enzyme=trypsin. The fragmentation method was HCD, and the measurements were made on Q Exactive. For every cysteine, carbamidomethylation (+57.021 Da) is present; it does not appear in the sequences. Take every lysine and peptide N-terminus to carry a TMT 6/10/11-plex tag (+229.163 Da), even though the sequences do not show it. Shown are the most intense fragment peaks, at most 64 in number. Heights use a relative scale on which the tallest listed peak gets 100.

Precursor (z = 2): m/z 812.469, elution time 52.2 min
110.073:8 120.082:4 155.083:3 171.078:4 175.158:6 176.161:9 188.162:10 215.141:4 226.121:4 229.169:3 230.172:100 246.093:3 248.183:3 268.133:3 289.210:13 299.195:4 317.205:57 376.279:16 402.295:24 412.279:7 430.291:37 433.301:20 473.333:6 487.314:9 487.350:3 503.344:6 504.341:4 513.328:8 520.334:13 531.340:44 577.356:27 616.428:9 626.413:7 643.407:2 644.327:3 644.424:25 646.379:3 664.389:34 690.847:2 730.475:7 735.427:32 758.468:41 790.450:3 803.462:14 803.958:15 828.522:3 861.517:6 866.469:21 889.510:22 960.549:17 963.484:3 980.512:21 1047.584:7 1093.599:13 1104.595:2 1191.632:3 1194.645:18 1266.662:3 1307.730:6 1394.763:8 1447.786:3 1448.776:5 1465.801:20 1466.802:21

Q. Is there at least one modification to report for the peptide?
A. The answer is no.

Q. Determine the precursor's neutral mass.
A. The value is 1622.923 Da, the product of (m/z − 1.00728) and 2.

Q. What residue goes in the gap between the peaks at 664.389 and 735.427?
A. Difference 71.038, in line with alanine (A) (residue mass 71.037).

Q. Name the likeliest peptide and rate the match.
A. SITLNMASGSGK
Probability correct: 0.99

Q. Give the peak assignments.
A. y1 at 376.279; y2 at 433.301; y3 at 520.334; y4 at 577.356; y5 at 664.389; y6 at 735.427; y7 at 866.469; y8 at 980.512; y9 at 1093.599; y10 at 1194.645; y11 at 1307.730; b1 at 317.205; b2 at 430.291; b3 at 531.340; b4 at 644.424; b5 at 758.468; b6 at 889.510; b7 at 960.549; b8 at 1047.584; b9 at 1104.595; b10 at 1191.632; y5-H2O at 646.379; y8-NH3 at 963.484; b2-H2O at 412.279; b3-H2O at 513.328; b4-H2O at 626.413; a1 at 289.210; a2 at 402.295; a3 at 503.344; a4 at 616.428; a5 at 730.475; a6 at 861.517; p-H2O++ at 803.462; p-NH3++ at 803.958; IT internal at 215.141; NM internal at 246.093; intact tag at 230.172